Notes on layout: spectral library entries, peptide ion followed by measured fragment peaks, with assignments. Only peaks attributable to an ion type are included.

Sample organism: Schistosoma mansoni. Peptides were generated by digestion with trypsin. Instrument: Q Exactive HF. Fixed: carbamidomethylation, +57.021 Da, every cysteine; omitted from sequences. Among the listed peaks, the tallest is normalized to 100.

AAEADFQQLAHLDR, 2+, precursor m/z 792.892
(110.071 10.5) <immonium H>
(115.086 24.9) <a2>
(120.081 34.2) <immonium F>
(143.081 58.1) <b2>
(175.119 65.2) <y1>
(201.086 9.4) <internal AE>
(272.124 36.7) <b3>
(276.134 12.8) <internal FQ>
(290.145 15.6) <y2>
(298.103 10.3) <internal EAD-H2O>
(316.113 13.0) <internal EAD>
(403.231 37.0) <y3>
(540.288 55.5) <y4>
(605.257 9.7) <b6>
(611.325 81.3) <y5>
(724.407 65.4) <y6>
(835.440 24.3) <y7-NH3>
(852.465 100.0) <y7>
(963.502 15.5) <y8-NH3>
(980.526 53.8) <y8>
(1127.598 65.4) <y9>
(1242.612 72.9) <y10>
(1313.660 36.4) <y11>
(1442.708 15.4) <y12>
Confidence: high

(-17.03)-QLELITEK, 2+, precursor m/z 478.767
(74.061 6.3) <immonium T>
(84.045 6.1) <a1>
(84.081 18.8) <immonium K-NH3>
(86.097 100.0) <immonium L/I>
(102.055 27.3) <immonium E>
(129.102 23.5) <y1-H2O>
(147.113 12.5) <y1>
(197.129 38.8) <a2>
(225.122 6.0) <b2>
(258.145 11.4) <y2-H2O>
(354.164 8.3) <b3>
(377.203 18.5) <y3>
Confidence: fairly high